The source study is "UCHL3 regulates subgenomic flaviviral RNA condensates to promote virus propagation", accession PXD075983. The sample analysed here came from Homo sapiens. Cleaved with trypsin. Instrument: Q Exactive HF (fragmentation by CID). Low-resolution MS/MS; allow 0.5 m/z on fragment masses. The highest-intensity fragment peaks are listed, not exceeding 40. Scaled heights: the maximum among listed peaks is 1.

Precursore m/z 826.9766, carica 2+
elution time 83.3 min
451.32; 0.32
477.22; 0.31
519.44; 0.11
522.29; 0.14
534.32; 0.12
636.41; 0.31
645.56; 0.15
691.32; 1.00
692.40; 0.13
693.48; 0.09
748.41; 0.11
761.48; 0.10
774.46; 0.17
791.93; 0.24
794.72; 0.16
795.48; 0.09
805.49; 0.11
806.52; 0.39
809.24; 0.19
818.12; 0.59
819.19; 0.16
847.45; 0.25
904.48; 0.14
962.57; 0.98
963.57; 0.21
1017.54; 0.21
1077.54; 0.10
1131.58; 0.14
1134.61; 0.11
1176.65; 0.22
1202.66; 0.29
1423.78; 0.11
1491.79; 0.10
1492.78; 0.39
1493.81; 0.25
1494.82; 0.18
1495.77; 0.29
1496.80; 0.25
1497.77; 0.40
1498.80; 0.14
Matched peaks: y1 451.32; b2 534.32; b4 761.48; p-18^2+ 818.12; b8 1202.66
ID: [TMTpro]-NDNIQALEK[TMTpro]
P(correct): 90%
PTMs: a TMTpro tag on the N-terminus and a TMTpro tag on K9
Elemental formula: C59[13C]14H123N15[15N]4O23
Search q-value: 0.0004
From protein: InaD-like protein (PATJ, Q8NI35)
Protein positions: 507-515
Neutral mass: 1651.939 Da
Stretches of unproven order: N1-D2, N3-I4, Q5-E8